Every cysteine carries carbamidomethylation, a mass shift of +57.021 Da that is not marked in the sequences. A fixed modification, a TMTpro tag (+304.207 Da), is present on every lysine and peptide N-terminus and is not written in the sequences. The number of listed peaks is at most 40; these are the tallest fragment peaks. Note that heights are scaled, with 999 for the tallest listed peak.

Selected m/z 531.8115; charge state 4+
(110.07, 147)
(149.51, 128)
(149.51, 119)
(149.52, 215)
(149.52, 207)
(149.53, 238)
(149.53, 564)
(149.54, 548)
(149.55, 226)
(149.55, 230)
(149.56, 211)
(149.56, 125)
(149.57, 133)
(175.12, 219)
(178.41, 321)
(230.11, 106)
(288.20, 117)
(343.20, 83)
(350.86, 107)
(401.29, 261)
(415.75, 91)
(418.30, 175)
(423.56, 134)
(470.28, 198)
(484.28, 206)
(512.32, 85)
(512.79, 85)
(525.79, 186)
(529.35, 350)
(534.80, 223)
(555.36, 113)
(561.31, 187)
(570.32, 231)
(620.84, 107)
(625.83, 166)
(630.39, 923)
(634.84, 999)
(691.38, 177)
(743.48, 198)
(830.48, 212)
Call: IHFQHTAELITQLIR
Posterior probability: 99%
Mods: only the fixed ones
Chemical formula: C91[13C]7H159N25[15N]2O25
Monoisotopic mass: 2123.2176 Da
Precursor error: -0.3 ppm
Explained intensity: 60%
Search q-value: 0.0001
Protein: A-type potassium channel modulatory protein DPP6 (DPP6, P42658)
Protein positions: 795-809
Species: Homo sapiens
Neutral mass: 2123.217 Da
Residues whose order the peaks leave open: F3-Q4
Interpreted peaks:
m/z 110.07: Imm-H
m/z 175.12: y1
m/z 230.11: int TQ
m/z 288.20: y2
m/z 343.20: int ITQ
m/z 401.29: y3
m/z 415.75: b4^2
m/z 418.30: b1
m/z 423.56: b8^3
m/z 484.28: b5^2
m/z 512.32: y4-17
m/z 525.79: b6-18^2
m/z 529.35: y4
m/z 534.80: b6^2
m/z 555.36: b2
m/z 561.31: b7-18^2
m/z 570.32: b7^2
m/z 625.83: b8-18^2
m/z 630.39: y5
m/z 634.84: b8^2
m/z 691.38: b9^2
m/z 743.48: y6
m/z 830.48: b4

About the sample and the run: The biological source of the sample is Homo sapiens. The proteins were cleaved with trypsin. Instrument: Orbitrap Fusion Lumos, HCD.